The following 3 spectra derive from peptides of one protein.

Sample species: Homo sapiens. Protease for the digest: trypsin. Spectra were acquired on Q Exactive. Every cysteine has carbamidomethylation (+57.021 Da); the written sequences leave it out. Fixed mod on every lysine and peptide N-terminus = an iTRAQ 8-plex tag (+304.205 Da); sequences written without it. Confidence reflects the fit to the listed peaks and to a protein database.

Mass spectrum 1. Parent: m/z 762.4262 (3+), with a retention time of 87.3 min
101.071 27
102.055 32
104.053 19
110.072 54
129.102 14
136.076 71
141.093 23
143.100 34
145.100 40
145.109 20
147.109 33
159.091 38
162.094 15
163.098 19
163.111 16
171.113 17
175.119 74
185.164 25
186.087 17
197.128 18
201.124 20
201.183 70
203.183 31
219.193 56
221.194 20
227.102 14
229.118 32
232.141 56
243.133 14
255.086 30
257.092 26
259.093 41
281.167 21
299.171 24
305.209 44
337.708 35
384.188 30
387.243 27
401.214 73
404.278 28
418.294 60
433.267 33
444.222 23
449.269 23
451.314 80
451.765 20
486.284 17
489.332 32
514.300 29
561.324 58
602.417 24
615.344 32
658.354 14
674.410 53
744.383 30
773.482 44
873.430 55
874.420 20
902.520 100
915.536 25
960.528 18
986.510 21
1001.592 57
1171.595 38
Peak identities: 902.52 (b5), 175.12 (y1), 401.21 (y3), 561.32 (b2), 1001.59 (b6), 873.43 (y7), 674.41 (b3), 773.48 (b4), 1171.60 (y10), 433.27 (b1), 615.34 (y5), 102.06 (Imm-E), 744.38 (y6), 384.19 (y3-NH3), 514.30 (y4), 101.07 (Imm-Q), 299.17 (y5-H2O++), 986.51 (y8)
Potential peptides:
1. QQLVEVIGQLEETLPER [very strong, 99%]

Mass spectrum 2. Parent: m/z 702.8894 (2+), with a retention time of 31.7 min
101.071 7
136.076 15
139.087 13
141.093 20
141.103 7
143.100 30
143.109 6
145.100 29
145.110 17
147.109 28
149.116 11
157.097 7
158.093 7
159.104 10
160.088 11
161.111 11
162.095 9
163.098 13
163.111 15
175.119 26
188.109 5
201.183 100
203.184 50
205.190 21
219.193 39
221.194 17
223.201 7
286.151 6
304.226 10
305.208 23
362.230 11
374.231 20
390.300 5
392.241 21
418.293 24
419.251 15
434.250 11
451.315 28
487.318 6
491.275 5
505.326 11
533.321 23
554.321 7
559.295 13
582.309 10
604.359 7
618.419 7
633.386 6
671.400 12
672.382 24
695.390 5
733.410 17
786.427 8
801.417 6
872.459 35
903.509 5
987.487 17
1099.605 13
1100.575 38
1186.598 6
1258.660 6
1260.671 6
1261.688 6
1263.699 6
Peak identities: 872.46 (y8), 175.12 (y1), 672.38 (y6), 418.29 (b1), 533.32 (b2), 987.49 (y9), 733.41 (b4), 559.30 (y5), 505.33 (a2), 158.09 (y1-NH3), 101.07 (Imm-Q), 604.36 (b3), 801.42 (y7), 286.15 (y2-NH3), 390.30 (a1), 903.51 (b6)
Potential peptides:
1. LDAELGAQQR [very strong, 99%]

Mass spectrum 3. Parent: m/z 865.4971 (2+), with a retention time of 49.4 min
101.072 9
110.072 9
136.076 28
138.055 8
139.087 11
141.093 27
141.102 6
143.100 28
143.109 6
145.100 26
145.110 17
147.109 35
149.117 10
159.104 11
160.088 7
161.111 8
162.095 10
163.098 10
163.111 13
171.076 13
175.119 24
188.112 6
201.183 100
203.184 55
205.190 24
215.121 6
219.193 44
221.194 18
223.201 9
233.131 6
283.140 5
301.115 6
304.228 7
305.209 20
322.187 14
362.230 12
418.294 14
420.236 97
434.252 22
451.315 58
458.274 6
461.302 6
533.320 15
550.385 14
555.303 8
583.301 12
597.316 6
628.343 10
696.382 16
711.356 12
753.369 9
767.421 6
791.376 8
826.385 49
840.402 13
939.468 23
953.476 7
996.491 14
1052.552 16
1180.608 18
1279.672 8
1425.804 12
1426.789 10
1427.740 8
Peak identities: 420.24 (b1), 451.32 (y1), 826.39 (b4), 136.08 (Imm-Y), 939.47 (b5), 305.21 (cleaved tag), 1180.61 (b7), 1052.55 (b6), 550.39 (y2), 711.36 (b3), 583.30 (b2), 101.07 (Imm-Q), 555.30 (a2), 1279.67 (b8)
Potential peptides:
1. DYQDLLQVK [very strong, 99%]

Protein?
Synemin (SYNM, O15061).